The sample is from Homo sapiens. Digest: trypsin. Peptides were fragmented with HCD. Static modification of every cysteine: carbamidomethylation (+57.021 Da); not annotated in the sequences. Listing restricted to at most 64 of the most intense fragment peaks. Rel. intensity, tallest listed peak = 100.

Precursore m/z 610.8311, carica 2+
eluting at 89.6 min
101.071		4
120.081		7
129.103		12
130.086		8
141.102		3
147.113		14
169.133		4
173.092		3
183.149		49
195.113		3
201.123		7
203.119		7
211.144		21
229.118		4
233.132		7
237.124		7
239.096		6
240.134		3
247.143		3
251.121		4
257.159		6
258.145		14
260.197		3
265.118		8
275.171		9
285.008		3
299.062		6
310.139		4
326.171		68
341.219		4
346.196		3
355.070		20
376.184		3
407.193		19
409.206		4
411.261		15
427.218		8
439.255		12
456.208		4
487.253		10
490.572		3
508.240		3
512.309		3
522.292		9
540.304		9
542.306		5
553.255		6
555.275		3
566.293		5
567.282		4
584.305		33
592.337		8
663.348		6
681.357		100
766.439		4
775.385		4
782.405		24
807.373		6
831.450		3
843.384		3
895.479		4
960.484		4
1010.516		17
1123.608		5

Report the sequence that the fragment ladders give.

The neutral mass of the precursor (m/z 610.8311, 2+) is 1219.648 Da.

y ladder, read from the C-terminal end, beginning with water plus a proton (19.018):
y1 147.113: +128.095 = K
y2 275.171: +128.058 = Q
y4 487.253: +212.082 = a gap that fits D + P (order open)
y5 584.305: +97.052 = P
y6 681.357: +97.052 = P
y7 782.405: +101.048 = T
y9 1010.516: +228.111 = a gap that fits D + L/I, or E + V, or M + P (order open)
y10 1123.608: +113.092 = L/I
Whole peptide (MH+) minus the last y ion: 97.05 = P

b fragments, read from the N-terminus, starting with one proton (1.007):
b2 211.144: +210.137 = a gap that fits L/I + P (order open)
b3 326.171: +115.027 = D
b4 439.255: +113.084 = L/I
b5 540.304: +101.049 = T

Combined: PLDLTPP<gap 212.082>QK. These steps give only the mass of each gap. L is written for L/I.

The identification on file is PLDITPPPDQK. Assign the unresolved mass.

PD weighs 212.080, for the gap of 212.082.
The peptide's calculated mass is 1219.645 Da.

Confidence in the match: very high
Peaks accounted for:
| m/z | ion |
|---|---|
| 101.071 | immonium Q |
| 129.103 | y(1)-H2O |
| 130.086 | y(1)-NH3 |
| 147.113 | y(1) |
| 183.149 | a(2) |
| 195.113 | internal-PP |
| 201.123 | internal-LD-CO |
| 211.144 | b(2) |
| 229.118 | internal-LD |
| 257.159 | y(2)-H2O |
| 258.145 | y(2)-NH3 |
| 275.171 | y(2) |
| 310.139 | internal-PPD |
| 326.171 | b(3) |
| 407.193 | internal-PPPD |
| 411.261 | a(4) |
| 427.218 | internal-DITP |
| 439.255 | b(4) |
| 487.253 | y(4) |
| 512.309 | a(5) |
| 522.292 | b(5)-H2O |
| 540.304 | b(5) |
| 566.293 | y(5)-H2O |
| 567.282 | y(5)-NH3 |
| 584.305 | y(5) |
| 663.348 | y(6)-H2O |
| 681.357 | y(6) |
| 782.405 | y(7) |
| 1010.516 | y(9) |
| 1123.608 | y(10) |